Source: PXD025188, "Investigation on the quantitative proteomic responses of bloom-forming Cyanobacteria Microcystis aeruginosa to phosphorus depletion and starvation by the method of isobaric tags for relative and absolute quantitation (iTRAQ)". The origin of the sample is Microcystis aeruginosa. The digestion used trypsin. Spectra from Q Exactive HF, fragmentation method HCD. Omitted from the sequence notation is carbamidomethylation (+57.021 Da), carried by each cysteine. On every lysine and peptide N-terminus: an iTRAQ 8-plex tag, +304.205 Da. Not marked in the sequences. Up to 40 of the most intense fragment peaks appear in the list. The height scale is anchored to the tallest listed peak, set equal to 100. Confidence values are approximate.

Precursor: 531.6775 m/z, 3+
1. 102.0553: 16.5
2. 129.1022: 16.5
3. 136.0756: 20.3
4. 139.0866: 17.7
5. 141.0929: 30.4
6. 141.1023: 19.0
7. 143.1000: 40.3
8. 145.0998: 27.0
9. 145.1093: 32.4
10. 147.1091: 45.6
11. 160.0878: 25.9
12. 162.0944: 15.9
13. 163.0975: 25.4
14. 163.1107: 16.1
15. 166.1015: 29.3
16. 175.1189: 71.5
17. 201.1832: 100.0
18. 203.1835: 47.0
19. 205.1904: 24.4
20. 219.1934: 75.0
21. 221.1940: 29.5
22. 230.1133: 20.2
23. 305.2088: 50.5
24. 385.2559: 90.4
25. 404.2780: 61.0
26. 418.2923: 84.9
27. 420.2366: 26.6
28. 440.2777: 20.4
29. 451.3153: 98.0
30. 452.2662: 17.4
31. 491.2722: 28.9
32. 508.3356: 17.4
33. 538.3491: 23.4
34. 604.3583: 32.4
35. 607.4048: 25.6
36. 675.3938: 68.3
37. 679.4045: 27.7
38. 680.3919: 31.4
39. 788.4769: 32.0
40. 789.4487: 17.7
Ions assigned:
y1: 451.3153
y3: 607.4048
b1: 420.2366
b2: 491.2722
b3: 604.3583
b4: 675.3938
b5: 788.4769
intact tag: 305.2088
Ranking:
1) DAIAIVVGVK [high, 99%]
Monoisotopic mass: 1592.0123 Da | Precursor mass error: -1.0 ppm | Intensity explained: 24% | Bonds covered: 7 of 9 | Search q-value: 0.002 | Source protein: Phosphate-binding protein PstS homolog (MAE_32380, B0JLN6) | Protein positions: 157-166 | Taxon: Microcystis aeruginosa | Neutral mass: 1592.011 Da | Order not fixed by the main ion series: G8-V9